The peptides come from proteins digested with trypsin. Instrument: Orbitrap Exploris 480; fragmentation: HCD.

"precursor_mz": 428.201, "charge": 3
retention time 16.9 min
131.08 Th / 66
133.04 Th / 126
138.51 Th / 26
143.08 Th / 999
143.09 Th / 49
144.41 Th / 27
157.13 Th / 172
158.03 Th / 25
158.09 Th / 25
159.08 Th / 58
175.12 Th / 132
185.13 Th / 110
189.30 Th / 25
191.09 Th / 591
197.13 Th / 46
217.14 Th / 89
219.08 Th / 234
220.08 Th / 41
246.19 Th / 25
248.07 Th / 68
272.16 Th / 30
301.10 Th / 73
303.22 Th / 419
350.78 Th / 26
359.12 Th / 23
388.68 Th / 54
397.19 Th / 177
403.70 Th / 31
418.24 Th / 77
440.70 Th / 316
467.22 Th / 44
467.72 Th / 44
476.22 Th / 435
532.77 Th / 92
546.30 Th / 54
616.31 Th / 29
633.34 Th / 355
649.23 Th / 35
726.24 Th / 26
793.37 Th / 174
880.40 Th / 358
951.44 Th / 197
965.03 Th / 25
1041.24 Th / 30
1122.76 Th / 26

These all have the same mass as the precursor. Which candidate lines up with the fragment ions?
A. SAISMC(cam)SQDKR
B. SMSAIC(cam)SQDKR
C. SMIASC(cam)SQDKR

Select C (SMIASC(cam)SQDKR). The b and y ions that match come to 9 for A, 9 for B and 13 for C.

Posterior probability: 99%
Assignments:
175.12  y1
303.22  y2
418.24  y3
546.30  y4
633.34  y5
793.37  y6
397.19  y6²⁺
880.40  y7
440.70  y7²⁺
951.44  y8
476.22  y8²⁺
532.77  y9²⁺
219.08  b2
158.09  y1-NH3
616.31  y5-NH3
388.68  y6-NH3²⁺
467.22  y8-H2O²⁺
191.09  a2
131.08  int. AS-CO
157.13  int. IA-CO
159.08  int. AS
185.13  int. IA
220.08  int. SC(cam)-CO
248.07  int. SC(cam)
272.16  int. IAS
133.04  imm(C(cam))
467.72  y8-H2O²⁺ M+1